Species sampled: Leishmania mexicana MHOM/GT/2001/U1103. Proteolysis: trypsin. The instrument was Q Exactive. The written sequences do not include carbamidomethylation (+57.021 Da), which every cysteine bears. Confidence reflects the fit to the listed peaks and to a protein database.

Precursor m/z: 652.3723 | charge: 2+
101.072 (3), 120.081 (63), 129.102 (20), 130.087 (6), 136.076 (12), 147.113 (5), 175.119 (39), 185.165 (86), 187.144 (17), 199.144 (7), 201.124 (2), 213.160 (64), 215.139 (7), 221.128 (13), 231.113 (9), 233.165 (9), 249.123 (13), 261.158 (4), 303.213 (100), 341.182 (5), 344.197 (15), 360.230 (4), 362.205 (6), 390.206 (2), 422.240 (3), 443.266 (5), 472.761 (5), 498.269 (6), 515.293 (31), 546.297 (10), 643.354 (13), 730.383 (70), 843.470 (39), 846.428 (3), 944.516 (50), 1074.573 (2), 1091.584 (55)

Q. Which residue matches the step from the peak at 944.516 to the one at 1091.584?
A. gap=147.068; residue=phenylalanine (F); residue mass=147.068

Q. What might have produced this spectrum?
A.
* VLFTLSQPDKR (confidence 0.99)

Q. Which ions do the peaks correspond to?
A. 101.072 (imm Q), 120.081 (imm F), 175.119 (y1), 185.165 (a2), 187.144 (int TL-CO), 201.124 (int LS), 213.160 (b2), 215.139 (int TL), 221.128 (int FT-CO), 231.113 (int FT-H2O), 233.165 (int LF-CO), 249.123 (int FT), 261.158 (int LF), 303.213 (y2), 341.182 (int PDK), 344.197 (int LFT-H2O), 360.230 (b3), 362.205 (int LFT), 422.240 (y7 2+), 443.266 (b4-H2O), 472.761 (y8 2+), 498.269 (y4-NH3), 515.293 (y4), 546.297 (y9 2+), 643.354 (y5), 730.383 (y6), 843.470 (y7), 944.516 (y8), 1091.584 (y9)